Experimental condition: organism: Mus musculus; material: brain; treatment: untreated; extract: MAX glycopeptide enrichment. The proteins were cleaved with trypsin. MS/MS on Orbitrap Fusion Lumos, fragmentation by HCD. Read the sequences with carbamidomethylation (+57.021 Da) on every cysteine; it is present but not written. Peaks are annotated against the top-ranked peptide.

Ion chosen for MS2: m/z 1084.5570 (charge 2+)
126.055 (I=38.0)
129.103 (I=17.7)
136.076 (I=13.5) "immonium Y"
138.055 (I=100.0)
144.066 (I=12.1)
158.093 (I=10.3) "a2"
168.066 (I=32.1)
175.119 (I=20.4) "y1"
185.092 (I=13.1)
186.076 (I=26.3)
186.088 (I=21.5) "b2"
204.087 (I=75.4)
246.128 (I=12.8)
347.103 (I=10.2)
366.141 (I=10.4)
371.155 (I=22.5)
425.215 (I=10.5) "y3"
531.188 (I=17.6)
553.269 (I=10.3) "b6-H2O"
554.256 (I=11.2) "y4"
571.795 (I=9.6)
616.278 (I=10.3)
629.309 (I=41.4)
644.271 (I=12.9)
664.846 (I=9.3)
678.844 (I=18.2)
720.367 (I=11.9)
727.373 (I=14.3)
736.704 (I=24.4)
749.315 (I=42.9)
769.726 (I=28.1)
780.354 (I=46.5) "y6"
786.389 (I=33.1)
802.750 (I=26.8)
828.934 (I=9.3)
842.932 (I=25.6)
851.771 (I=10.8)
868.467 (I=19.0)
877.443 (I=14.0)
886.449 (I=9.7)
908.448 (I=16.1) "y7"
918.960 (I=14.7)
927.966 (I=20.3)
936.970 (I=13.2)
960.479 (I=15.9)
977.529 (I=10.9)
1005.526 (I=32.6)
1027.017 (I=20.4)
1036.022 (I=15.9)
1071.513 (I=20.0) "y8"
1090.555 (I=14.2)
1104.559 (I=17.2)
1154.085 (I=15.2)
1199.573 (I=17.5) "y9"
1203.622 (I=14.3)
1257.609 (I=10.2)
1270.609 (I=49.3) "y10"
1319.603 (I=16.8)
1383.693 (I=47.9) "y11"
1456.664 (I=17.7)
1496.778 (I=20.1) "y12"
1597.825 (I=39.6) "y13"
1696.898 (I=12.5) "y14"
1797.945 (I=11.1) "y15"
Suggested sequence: NAGQTVTIIAQYKPEEYSR
Reliability: firm
Molecular formula: C95H150N26O32
Calculated mass: 2167.0909 Da
Precursor error: +3.9 ppm
Intensity explained: 27%
Bond coverage: 14 of 18
Precursor neutral mass: 2167.099 Da
Order taken from the database: N1-A2, G3-Q4, P14-E15, Y17-S18